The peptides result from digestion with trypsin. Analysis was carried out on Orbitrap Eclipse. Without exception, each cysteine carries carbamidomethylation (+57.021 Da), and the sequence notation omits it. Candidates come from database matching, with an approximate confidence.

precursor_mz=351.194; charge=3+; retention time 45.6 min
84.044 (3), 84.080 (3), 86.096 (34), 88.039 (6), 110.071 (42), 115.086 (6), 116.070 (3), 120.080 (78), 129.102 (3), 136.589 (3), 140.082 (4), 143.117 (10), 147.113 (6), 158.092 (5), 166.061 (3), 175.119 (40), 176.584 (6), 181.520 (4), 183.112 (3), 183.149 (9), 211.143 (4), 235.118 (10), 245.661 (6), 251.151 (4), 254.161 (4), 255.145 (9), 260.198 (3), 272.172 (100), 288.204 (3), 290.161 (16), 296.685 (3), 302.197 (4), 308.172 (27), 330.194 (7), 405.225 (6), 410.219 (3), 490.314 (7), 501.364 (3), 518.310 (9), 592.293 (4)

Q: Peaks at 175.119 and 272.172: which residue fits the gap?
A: Delta = 97.053; match: proline (P) (residue mass 97.053).

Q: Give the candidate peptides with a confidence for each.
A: GLHPLFDPR (confidence 0.98)

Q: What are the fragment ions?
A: 175.119: y1+ +R, 272.172: y2+ +P, 136.589: y2++, 308.172: b3+ +GLH, 405.225: b4+ +P, 518.310: b5+ +L, 158.092: y1-NH3+, 254.161: y2-H2O+, 255.145: y2-NH3+, 290.161: b3-H2O+, 143.117: a2+, 490.314: a5+, 183.149: int PL-CO, 211.143: int PL, 235.118: int HP, 251.151: int LH, 86.096: imm(L/I), 88.039: imm(D), 110.071: imm(H), 120.080: imm(F)

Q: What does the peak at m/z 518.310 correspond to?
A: Identity of m/z 518.310: b5+ - the first 5 residues (GLHPL), charge 1+.

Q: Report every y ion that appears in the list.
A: y1 and y2.

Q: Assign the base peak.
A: Ion: y2+. m/z: 272.172. Corresponds to the last 2 residues (PR), charge 1+.

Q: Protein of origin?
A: Sin3-associated polypeptide SAP18 (SAP18, S8F3I3), residues 372 to 380.